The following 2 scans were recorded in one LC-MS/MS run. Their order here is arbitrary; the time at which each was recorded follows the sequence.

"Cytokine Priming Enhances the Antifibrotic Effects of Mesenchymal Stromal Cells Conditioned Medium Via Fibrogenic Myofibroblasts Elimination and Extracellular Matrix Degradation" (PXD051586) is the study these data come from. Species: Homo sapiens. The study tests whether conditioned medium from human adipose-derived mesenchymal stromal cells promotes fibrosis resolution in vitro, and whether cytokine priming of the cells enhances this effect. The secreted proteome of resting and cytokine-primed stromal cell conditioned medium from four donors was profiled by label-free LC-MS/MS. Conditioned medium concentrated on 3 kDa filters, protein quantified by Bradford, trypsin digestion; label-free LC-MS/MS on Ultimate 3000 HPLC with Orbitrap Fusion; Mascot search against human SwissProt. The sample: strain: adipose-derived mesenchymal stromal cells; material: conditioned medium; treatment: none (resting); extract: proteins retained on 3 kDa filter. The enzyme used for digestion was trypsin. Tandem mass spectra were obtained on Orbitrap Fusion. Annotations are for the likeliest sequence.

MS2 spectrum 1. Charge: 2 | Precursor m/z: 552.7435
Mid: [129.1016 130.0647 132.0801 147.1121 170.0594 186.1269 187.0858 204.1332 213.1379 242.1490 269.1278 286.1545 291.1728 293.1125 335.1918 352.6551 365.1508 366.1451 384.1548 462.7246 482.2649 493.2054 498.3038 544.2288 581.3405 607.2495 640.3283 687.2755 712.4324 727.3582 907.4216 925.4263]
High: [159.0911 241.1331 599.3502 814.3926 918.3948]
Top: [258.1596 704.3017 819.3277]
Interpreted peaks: 147.11 y1 | 365.15 y3 | 493.21 y4 | 607.25 y5 | 704.30 y6 | 352.66 y6^2 | 819.33 y7 | 918.39 y8 | 286.15 b2 | 129.10 y1-18 | 687.28 y6-17 | 258.16 a2 | 544.23 parent-17^2 | 159.09 immonium W
Sequence: WVDPNQGC[Carboxymethyl]K
Confidence: 0.99
Recorded at 25.1 min

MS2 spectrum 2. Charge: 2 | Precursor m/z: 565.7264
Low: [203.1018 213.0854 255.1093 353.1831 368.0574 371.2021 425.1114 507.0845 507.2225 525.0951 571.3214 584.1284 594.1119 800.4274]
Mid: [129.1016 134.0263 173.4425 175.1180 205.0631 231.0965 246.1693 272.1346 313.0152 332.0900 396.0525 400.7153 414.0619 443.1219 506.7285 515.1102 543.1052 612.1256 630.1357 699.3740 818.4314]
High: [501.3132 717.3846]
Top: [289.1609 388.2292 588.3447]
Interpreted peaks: 175.12 y1 | 289.16 y2 | 388.23 y3 | 501.31 y4 | 588.34 y5 | 717.38 y6 | 818.43 y7 | 313.02 b2 | 414.06 b3 | 543.11 b4 | 630.14 b5 | 272.13 y2-17 | 371.20 y3-17 | 571.32 y5-17 | 699.37 y6-18 | 800.43 y7-18 | 400.72 y7-18^2 | 396.05 b3-18 | 525.10 b4-18 | 612.13 b5-18 | 515.11 a4 | 203.10 int. TE-28 | 213.09 int. TE-18 | 231.10 int. TE
Sequence: C[Trioxidation]C[Carboxymethyl]TESLVNR
Confidence: 0.90
Recorded at 42.8 min